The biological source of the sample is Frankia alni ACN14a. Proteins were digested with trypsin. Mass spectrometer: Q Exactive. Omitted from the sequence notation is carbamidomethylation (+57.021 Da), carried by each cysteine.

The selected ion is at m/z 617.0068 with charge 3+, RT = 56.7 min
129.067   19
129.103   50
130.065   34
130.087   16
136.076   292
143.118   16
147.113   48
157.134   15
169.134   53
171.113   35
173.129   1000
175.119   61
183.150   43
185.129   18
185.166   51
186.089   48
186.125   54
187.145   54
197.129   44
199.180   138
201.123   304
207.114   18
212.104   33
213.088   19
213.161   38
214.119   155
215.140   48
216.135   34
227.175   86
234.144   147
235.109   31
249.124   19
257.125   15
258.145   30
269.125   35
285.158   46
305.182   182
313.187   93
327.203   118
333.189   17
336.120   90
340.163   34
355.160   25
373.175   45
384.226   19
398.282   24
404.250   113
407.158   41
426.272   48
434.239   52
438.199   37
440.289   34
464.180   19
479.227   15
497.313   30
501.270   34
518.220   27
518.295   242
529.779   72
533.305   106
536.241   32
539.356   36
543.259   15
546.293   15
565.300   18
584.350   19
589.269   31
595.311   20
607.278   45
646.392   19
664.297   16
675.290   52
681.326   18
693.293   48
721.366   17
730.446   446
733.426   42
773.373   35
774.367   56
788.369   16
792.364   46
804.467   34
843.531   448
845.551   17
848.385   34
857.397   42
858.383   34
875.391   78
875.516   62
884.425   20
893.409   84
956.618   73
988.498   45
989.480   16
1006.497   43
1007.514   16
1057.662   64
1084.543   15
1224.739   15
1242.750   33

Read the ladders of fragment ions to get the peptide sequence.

The uncharged mass of the precursor at m/z 617.0068 (3+) is 1847.999 Da.

Reading from the C-terminal end, the y series starts at water plus a proton (19.018):
y1 147.113: +128.095 = K
y2 234.144: +87.031 = S
y3 305.182: +71.038 = A
y4 404.250: +99.068 = V
y5 518.295: +114.045 = N
y7 730.446: +212.151 = a gap that may be L/I + V (this step gives no order)
y8 843.531: +113.085 = L/I
y9 956.618: +113.087 = L/I
y10 1057.662: +101.044 = T
y12 1242.750: +185.088 = a gap that may be A + N, or G + Q (this step gives no order)
Step from the final y ion to the whole peptide (MH+): 606.26 = an unassigned stretch

b series, reading in from the N-terminus, initial value a proton (1.007):
b2 201.123: +200.116 = a gap that may be L/I + S, or T + V (this step gives no order)
b3 258.145: +57.022 = G
b4 373.175: +115.030 = D
b5 536.241: +163.066 = Y
b6 607.278: +71.037 = A
b7 664.297: +57.019 = G
b8 792.364: +128.067 = Q
b9 893.409: +101.045 = T
b10 1006.497: +113.088 = L/I

Reading, N- to C-terminus: [gap 200.116]GDYAGQTLL[gap 212.151]NVASK (unresolved stretches are given as masses). L is written for L/I.

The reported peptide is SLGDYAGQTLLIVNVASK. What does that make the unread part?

200.116 Da is SL, whose residues add up to 200.116.
212.151 Da is IV, whose residues add up to 212.152.
The whole peptide comes to 1847.999 Da, against 1847.999 measured.

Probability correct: 0.99
Ions assigned:
ion	m/z
int. AG	129.067
y1-H2O	129.103
y1-NH3	130.087
imm(Y)	136.076
int. LG-CO	143.118
y1	147.113
int. LG	171.113
a2	173.129
int. IV-CO	185.166
int. GQ	186.089
int. VN-CO	186.125
int. TL-CO	187.145
int. TL-H2O	197.129
int. LL-CO	199.180
b2	201.123
int. YA-CO	207.114
int. IV	213.161
int. VN	214.119
int. TL	215.140
y2-H2O	216.135
int. LL	227.175
y2	234.144
int. YA	235.109
int. AGQ	257.125
b3	258.145
int. NVA	285.158
y3	305.182
int. VNV	313.187
int. IVN	327.203
int. GDY	336.120
b4-H2O	355.160
b4	373.175
int. VNVA	384.226
y4	404.250
int. GDYA	407.158
int. IVNV	426.272
int. LIVN	440.289
y5-NH3	501.270
b5-H2O	518.220
y5	518.295
b5	536.241
y11-H2O²⁺	584.350
b6-H2O	589.269
b6	607.278
b7	664.297
y7	730.446
b8	792.364
y8	843.531
b9-H2O	875.391
b9	893.409
y9	956.618
b10	1006.497
y10	1057.662
y12-H2O	1224.739
y12	1242.750
Likely interfering peptide: SLTFTPDPIAASLVTSAR (3+), giving y1 175.119, y3 333.189, y4 434.239, y5 533.305, y6 646.392, y7 733.426